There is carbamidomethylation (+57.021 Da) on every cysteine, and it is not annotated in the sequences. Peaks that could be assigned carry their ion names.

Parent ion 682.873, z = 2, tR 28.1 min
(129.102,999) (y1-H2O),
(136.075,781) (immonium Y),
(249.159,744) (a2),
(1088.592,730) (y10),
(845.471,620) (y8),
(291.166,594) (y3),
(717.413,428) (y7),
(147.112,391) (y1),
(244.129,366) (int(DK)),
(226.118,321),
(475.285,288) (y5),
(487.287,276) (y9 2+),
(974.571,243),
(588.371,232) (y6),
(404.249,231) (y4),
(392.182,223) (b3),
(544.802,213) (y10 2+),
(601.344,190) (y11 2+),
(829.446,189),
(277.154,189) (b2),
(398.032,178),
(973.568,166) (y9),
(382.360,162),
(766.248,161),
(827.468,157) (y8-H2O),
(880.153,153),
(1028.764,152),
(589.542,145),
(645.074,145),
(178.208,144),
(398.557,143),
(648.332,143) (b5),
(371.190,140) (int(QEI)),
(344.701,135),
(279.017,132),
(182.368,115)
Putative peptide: YLDKQEIALGSK 99%
Modifications: none
Formula: C61H101N15O20
Calculated monoisotopic mass: 1363.7347 Da
Matched intensity: 76%
Backbone bonds with an ion: 10 of 11
Source protein: Transcriptional regulator MntR (Fjoh_0933, A5FLF4)
Taxon: Flavobacterium johnsoniae
Neutral mass: 1363.731 Da

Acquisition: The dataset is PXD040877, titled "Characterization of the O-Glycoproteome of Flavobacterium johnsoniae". Origin (species): Flavobacterium johnsoniae UW101. Recorded for this sample: strain: UW101; extract: SDS-PAGE gel bands, trypsin digest. Cleaved with trypsin. The mass spectrometer used for acquisition was Orbitrap Fusion Lumos.